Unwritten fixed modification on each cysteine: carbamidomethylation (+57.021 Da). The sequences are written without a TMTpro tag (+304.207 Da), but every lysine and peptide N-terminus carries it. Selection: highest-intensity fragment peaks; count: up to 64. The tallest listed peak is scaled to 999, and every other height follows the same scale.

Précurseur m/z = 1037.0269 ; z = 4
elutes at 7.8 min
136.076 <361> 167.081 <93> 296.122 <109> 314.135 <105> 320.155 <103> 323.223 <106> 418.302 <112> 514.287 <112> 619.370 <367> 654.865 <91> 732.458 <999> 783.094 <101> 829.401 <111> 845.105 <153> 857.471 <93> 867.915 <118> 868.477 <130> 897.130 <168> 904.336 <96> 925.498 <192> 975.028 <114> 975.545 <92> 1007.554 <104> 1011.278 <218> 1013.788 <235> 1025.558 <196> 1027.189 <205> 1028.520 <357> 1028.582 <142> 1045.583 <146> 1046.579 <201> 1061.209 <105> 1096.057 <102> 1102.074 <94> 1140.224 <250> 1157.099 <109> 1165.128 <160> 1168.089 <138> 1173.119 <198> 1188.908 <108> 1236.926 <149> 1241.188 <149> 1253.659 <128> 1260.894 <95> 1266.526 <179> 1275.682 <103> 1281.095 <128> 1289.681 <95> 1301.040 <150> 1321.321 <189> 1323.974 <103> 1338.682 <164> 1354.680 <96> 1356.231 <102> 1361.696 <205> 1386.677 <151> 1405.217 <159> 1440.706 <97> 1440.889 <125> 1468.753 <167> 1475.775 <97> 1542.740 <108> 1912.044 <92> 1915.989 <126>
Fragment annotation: imm Y 136.076 | internal-PSE 314.135 | b1 418.302 | b3 619.370 | b4 732.458 | y5 868.477 | y13 2+ 925.498 | y14 2+ 975.028 | y15 2+ 1025.558 | b7-NH3 1028.582 | b7 1045.583 | y18-NH3 2+ 1165.128 | y19 2+ 1253.659
Sequence: LNSLPSEYESGSACPAQTVHYRPIN(deam)LSSSENK (confidence 55%) or LNSLPSEYESGSACPAQTVHYRPINLSSSENK picked at isotope +1 (confidence 10%) or LNSLPSEYESGSACPAQTVHYR(cit)PINLSSSENK (confidence 10%)
Neutral mass: 4144.078 Da

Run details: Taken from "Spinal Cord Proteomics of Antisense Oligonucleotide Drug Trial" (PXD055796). The sample was sourced from Homo sapiens. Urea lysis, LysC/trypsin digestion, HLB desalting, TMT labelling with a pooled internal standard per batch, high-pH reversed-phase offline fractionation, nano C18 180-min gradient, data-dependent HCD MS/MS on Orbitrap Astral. The sample was digested using trypsin. Acquired on Orbitrap Astral with HCD.